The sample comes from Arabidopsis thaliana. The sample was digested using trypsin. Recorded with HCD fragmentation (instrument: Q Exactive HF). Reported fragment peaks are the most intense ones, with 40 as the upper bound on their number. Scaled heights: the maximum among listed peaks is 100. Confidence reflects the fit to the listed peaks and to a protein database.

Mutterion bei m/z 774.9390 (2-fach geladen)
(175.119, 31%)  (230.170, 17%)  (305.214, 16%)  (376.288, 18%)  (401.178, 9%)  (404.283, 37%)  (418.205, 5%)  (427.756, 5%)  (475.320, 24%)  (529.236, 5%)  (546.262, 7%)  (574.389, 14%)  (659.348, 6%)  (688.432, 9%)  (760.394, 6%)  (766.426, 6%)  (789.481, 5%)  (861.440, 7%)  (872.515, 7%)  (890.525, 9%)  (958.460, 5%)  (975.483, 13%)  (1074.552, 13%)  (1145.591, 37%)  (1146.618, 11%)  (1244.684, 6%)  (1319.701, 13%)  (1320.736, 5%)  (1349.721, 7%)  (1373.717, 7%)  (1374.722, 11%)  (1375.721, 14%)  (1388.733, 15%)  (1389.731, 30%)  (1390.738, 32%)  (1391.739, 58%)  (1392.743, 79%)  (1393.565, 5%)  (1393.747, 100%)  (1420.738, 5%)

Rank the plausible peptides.
[+304.2071]-VAVNTTIQNER, 99%

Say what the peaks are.
175.119 y1 +R | 418.205 y3 +NE | 546.262 y4 +Q | 659.348 y5 +I | 760.394 y6 +T | 861.440 y7 +T | 975.483 y8 +N | 1074.552 y9 +V | 1145.591 y10 +A | 404.283 b1 +[+304.2071]-V | 475.320 b2 +A | 574.389 b3 +V | 688.432 b4 +N | 789.481 b5 +T | 890.525 b6 +T | 401.178 y3-NH3 | 529.236 y4-NH3 | 958.460 y8-NH3 | 872.515 b6-H2O | 376.288 a1 | 766.426 p-NH3++ | 305.214 intact tag

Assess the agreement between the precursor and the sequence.
The computed m/z is 774.9369; the error is therefore +2.7 ppm.